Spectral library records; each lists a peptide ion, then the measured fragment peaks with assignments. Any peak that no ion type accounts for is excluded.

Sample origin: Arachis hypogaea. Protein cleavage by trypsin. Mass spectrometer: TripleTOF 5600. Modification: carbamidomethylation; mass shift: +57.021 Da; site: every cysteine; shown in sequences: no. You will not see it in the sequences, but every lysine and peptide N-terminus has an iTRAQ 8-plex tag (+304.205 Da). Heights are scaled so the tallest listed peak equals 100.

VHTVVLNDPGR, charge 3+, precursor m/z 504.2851
110.072 57 imm. H | 158.090 7 y(1)-NH3 | 175.119 25 y(1) | 215.114 6 y(2)-NH3 | 305.210 16 intact tag
312.164 21 y(3)-NH3 | 329.193 100 y(3) | 376.283 8 a(1) | 404.275 48 b(1) | 541.343 8 b(2)
558.262 8 y(5) | 624.370 20 b(3)-H2O | 642.387 20 b(3) | 671.344 9 y(6) | 723.455 8 b(4)-H2O
770.410 21 y(7)
Estimated confidence: almost certain

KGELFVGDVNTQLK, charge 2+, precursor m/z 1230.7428
305.209 31 intact tag | 451.321 95 y(1) | 564.402 63 y(2) | 692.452 27 y(3) | 727.919 25 b(8)++
793.504 39 y(4) | 923.584 41 b(3) | 949.035 32 b(12)++ | 1005.560 26 b(13)++ | 1006.622 80 y(6)
1121.641 100 y(7) | 1221.733 36 p-H2O++ | 1222.212 37 p-NH3++ | 1277.712 38 y(9) | 1282.793 47 b(6)
1454.874 42 b(8)
Estimated confidence: almost certain

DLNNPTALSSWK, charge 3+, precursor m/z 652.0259
159.090 32 imm. W | 420.233 100 b(1) | 451.311 89 y(1) | 505.321 44 a(2) | 533.311 24 b(2)
637.387 27 y(2) | 647.355 77 b(3) | 744.364 20 b(4)-NH3 | 811.444 24 y(4) | 941.490 24 b(6)-H2O
Estimated confidence: almost certain

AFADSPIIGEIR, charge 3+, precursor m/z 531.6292
175.120 28 y(1) | 187.072 11 internal-AD | 211.143 16 internal-PI | 271.178 18 y(2)-NH3 | 288.206 44 y(2)
300.155 14 internal-IGE | 305.210 12 intact tag | 376.249 100 b(1) | 457.239 9 y(4)-NH3 | 474.258 49 y(4)
495.316 18 a(2) | 523.318 48 b(2) | 587.349 82 y(5) | 594.344 17 b(3) | 700.440 16 y(6)
709.376 42 b(4) | 778.395 26 b(5)-H2O | 796.422 8 b(5) | 797.484 28 y(7) | 884.513 7 y(8)
Estimated confidence: almost certain